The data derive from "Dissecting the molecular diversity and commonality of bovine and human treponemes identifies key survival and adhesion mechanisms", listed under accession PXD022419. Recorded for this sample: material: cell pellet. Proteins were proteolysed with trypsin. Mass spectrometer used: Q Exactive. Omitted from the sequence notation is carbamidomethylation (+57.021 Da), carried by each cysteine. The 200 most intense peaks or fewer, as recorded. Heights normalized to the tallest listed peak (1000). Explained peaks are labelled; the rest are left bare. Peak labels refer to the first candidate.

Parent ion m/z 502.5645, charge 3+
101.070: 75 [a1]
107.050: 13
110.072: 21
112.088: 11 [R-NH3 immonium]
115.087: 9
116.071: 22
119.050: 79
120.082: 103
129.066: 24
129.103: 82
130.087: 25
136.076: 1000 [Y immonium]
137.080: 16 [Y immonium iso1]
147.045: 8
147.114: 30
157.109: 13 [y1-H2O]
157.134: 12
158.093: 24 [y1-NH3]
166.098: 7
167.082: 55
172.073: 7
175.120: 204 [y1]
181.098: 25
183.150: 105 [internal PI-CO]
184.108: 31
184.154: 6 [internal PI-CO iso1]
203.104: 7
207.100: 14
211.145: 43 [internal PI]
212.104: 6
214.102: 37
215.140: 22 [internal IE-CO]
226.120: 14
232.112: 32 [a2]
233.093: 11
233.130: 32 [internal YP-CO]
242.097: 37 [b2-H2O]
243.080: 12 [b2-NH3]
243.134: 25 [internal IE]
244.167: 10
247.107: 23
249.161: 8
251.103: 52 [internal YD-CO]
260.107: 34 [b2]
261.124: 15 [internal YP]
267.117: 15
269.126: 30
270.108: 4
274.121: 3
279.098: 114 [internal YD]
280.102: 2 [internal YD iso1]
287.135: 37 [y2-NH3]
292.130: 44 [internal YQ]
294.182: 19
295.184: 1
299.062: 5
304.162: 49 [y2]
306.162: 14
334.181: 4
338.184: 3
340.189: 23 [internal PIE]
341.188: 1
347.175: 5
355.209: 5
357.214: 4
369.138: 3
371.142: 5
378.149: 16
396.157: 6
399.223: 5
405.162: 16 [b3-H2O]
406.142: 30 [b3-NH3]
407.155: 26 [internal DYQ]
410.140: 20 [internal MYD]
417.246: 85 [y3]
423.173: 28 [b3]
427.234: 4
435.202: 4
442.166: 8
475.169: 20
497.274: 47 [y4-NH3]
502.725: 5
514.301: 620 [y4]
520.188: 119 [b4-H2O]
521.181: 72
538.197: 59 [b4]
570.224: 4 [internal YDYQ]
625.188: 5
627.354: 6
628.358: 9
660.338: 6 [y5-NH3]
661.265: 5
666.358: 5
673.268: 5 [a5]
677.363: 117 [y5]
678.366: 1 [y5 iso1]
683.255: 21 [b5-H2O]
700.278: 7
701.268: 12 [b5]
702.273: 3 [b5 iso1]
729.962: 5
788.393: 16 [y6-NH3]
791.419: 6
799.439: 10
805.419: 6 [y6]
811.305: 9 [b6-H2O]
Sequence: QMYDYQYPIER (prob. 99%)
Elemental formula: C68H96N16O21S | Error: +4.0 ppm | Cleavages seen: 9 of 10 | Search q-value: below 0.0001 | Residues whose order the peaks leave open: Q1-M2